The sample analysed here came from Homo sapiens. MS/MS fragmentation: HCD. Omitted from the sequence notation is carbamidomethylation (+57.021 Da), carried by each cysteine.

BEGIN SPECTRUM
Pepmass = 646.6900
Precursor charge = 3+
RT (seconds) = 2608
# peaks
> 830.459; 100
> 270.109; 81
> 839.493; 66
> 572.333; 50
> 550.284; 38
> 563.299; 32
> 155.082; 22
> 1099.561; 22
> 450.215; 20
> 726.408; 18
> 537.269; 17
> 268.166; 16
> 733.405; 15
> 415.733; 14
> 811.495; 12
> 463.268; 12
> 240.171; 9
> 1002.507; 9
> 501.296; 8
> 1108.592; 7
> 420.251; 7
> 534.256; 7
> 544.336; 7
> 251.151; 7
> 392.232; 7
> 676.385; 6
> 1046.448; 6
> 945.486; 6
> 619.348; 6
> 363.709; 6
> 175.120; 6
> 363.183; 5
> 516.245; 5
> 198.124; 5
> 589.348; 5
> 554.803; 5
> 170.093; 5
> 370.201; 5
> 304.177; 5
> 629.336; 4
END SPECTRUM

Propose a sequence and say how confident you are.
HIHLAPGLPGDPGIISGMR (0.90)

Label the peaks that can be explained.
{"y1": 175.12, "y3": 363.18, "y4": 450.22, "y5": 563.30, "y6": 676.39, "y7": 733.41, "y8": 830.46, "y8++": 415.73, "y9": 945.49, "y10": 1002.51, "y11": 1099.56, "y11++": 550.28, "b2": 251.15, "b4": 501.30, "b5": 572.33, "b7": 726.41, "b7++": 363.71, "b8": 839.49, "b8++": 420.25, "b11": 1108.59, "b11++": 554.80, "b3-H2O": 370.20, "a5": 544.34, "a8": 811.50, "int(PG)": 155.08, "int(PGL)": 268.17, "int(PGD)": 270.11, "int(PGLPGD)": 537.27}

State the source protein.
tRNA 2'-phosphotransferase 1 (TRPT1, Q86TN4), residues 152 to 170.

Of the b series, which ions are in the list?
b2, b4, b5, b7, b8 and b11.

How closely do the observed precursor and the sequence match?
Theoretical m/z 646.6841; mass error +9.1 ppm.